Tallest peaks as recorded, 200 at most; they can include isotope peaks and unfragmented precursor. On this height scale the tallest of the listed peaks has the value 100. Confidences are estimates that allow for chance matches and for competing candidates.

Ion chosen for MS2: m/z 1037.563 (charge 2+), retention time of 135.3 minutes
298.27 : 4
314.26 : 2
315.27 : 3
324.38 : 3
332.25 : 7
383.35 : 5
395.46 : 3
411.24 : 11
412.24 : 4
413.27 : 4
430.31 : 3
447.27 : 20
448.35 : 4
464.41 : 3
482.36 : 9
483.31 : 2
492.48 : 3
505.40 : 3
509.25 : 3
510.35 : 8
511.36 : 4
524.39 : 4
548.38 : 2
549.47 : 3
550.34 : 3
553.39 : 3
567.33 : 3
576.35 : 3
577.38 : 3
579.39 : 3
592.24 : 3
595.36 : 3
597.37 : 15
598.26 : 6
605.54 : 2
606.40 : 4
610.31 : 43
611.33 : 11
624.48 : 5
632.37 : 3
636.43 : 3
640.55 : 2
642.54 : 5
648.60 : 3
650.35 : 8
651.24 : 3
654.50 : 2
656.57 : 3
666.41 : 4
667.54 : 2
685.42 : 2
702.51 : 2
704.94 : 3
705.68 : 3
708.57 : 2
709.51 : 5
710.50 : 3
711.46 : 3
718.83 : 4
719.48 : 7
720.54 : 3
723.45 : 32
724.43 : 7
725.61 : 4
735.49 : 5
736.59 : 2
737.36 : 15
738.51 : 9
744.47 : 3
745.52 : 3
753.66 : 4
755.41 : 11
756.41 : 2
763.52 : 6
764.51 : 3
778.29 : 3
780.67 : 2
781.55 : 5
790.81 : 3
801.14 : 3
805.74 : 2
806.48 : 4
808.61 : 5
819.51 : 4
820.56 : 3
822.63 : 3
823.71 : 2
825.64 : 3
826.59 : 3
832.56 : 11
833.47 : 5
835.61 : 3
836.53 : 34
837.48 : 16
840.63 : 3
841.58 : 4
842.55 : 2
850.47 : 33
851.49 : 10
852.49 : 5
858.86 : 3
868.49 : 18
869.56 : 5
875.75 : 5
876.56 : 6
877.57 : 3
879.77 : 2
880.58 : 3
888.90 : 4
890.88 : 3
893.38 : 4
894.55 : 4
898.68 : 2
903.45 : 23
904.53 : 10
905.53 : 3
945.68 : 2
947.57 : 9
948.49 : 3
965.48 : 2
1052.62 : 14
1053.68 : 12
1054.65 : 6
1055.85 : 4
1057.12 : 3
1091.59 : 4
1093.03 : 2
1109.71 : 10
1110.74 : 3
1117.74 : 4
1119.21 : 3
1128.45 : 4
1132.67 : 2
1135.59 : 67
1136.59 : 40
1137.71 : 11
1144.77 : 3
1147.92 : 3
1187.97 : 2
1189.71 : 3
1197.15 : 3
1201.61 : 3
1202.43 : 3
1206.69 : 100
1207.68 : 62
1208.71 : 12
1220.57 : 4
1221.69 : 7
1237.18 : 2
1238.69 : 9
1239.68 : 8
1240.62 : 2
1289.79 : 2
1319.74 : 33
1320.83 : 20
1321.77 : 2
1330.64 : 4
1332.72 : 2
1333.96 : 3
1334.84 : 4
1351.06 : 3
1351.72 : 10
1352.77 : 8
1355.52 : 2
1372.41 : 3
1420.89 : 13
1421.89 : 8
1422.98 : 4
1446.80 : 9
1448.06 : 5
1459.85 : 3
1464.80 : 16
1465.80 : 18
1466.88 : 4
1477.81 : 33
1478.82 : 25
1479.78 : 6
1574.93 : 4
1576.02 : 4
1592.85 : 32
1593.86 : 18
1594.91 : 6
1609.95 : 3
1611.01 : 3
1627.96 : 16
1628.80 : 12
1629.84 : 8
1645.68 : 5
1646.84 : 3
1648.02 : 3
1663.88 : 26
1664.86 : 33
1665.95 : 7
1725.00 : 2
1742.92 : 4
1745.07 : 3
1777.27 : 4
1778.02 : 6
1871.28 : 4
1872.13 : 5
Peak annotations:
298.27 → b3
332.25 → y3
383.35 → a4
411.24 → b4
412.24 → b4 isotope
447.27 → y4
448.35 → y4 isotope
464.41 → b5-18
482.36 → b5
483.31 → b5 isotope
579.39 → b6-18
597.37 → b6
598.26 → b6 isotope
610.31 → y5
611.33 → y5 isotope
636.43 → b7-18
723.45 → y6
724.43 → y6 isotope
737.36 → b8-18
738.51 → b8-18 isotope
755.41 → b8
756.41 → b8 isotope
832.56 → y16^2+
836.53 → y7
837.48 → y7 isotope
850.47 → b9-18
851.49 → b9-18 isotope
868.49 → b9
869.56 → b9 isotope
947.57 → y8-18
965.48 → y8
1052.62 → b11
1053.68 → b11 isotope
1091.59 → b12-18
1109.71 → b12
1110.74 → b12 isotope
1135.59 → y10
1136.59 → y10 isotope
1206.69 → y11
1207.68 → y11 isotope
1238.69 → b13
1239.68 → b13 isotope
1319.74 → y12
1320.83 → y12 isotope
1351.72 → b14
1352.77 → b14 isotope
1420.89 → y13
1421.89 → y13 isotope
1446.80 → b15-18
1459.85 → y14-18
1464.80 → b15
1465.80 → b15 isotope
1477.81 → y14
1478.82 → y14 isotope
1592.85 → y15
1593.86 → y15 isotope
1609.95 → b16-18
1611.01 → b16-18 isotope
1627.96 → b16
1628.80 → b16 isotope
1663.88 → y16
1664.86 → y16 isotope
1725.00 → b17-18
1742.92 → b17
Putative peptide: SPLIADGTLAIGELLYDQGK
Probability: 99%
Also possible: none
Mods: none
Chemical formula: C93H152N22O31
Backbone bonds with an ion: 15 of 19
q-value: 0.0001
Species: Bdellovibrio bacteriovorus
Order taken from the database: S1-L3, Q18-K20

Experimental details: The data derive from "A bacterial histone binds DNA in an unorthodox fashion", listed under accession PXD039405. Experimental condition: organism: Bdellovibrio bacteriovorus; material: cells; extract: sucrose gradient top fraction (soluble cytosolic proteins); method: LTQ Orbitrap Velos, CID, 120 min stepped gradient. The proteins were cleaved with trypsin. Fragmentation method: CID. MS2 resolution: low (0.5 m/z tolerance).